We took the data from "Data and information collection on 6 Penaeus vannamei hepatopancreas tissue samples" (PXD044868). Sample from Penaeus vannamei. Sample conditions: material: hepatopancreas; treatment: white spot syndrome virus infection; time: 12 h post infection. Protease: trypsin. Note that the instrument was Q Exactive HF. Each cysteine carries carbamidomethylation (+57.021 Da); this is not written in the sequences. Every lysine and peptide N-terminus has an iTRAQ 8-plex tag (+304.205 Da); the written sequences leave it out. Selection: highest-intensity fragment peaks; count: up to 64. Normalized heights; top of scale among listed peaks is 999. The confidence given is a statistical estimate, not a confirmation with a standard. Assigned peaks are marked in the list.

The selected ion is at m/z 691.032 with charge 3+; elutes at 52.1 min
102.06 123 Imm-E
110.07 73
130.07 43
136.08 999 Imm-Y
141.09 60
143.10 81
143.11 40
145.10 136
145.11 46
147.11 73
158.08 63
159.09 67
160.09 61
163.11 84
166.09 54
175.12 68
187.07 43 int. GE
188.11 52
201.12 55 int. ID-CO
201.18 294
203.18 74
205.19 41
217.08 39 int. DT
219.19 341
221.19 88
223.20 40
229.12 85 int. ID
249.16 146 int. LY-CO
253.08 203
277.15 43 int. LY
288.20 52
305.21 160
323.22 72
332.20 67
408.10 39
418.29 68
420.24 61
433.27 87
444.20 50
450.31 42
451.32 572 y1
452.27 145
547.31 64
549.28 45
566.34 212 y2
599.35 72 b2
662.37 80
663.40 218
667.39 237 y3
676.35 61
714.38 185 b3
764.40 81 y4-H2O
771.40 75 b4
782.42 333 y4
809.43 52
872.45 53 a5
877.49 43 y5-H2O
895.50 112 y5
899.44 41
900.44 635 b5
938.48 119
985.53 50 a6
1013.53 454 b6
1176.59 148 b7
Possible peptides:
1. FFDGELYIDTDK [99%]
PTMs: only the fixed ones | Molecular formula: C82[13C]14H143N19[15N]2O29 | Cleavages seen: 10 of 11 | Source protein: Prostaglandin F synthase (C7M84_007869, A0A3R7M6X2) | Taxon: Penaeus vannamei